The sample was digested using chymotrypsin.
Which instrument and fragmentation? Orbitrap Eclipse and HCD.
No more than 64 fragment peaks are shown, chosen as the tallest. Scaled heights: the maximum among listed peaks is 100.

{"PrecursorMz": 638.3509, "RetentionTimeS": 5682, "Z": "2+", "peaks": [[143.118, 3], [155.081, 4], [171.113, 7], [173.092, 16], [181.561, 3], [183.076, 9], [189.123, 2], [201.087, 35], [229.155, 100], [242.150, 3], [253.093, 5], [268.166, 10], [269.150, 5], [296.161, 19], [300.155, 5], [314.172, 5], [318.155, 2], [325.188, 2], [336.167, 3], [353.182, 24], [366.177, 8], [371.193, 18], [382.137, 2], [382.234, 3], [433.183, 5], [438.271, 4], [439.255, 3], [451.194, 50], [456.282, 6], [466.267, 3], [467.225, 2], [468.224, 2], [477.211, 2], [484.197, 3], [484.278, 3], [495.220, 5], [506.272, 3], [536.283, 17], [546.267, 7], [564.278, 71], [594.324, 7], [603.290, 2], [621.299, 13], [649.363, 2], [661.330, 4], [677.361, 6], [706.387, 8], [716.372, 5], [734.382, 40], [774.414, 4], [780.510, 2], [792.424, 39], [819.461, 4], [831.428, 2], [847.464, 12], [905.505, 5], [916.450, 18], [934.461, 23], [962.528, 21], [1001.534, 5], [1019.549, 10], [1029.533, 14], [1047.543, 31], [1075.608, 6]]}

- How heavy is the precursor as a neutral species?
  The neutral mass is 1274.687 Da, from (m/z − 1.00728) × 2.

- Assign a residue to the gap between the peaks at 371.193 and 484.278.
  A difference of 113.085 is observed; it matches leucine or isoleucine (L/I), residue mass 113.084.

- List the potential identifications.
    EAIGLPTHDLPL	firm, 99%

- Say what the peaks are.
  229.16 y2+ +PL
594.32 y5+ +HDL
792.42 y7+ +PT
905.51 y8+ +L
962.53 y9+ +G
1075.61 y10+ +I
201.09 b2+ +EA
314.17 b3+ +I
371.19 b4+ +G
484.28 b5+ +L
934.46 b9+
1047.54 b10+ +L
439.26 y4-H2O+
677.36 y6-H2O+
774.41 y7-H2O+
183.08 b2-H2O+
296.16 b3-H2O+
353.18 b4-H2O+
466.27 b5-H2O+
916.45 b9-H2O+
1029.53 b10-H2O+
173.09 a2+
456.28 a5+
1019.55 a10+
143.12 internal IG-CO
171.11 internal IG
242.15 internal AIG
253.09 internal HD
268.17 internal GLP
318.16 internal PTH-H2O
336.17 internal PTH
366.18 internal HDL
451.19 internal PTHD
467.23 internal THDL
564.28 internal PTHDL
661.33 internal PTHDLP

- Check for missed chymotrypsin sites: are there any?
  Zero.

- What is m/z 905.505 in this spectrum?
  The ion y8+ accounts for m/z 905.505: the last 8 residues (LPTHDLPL), charge 1+.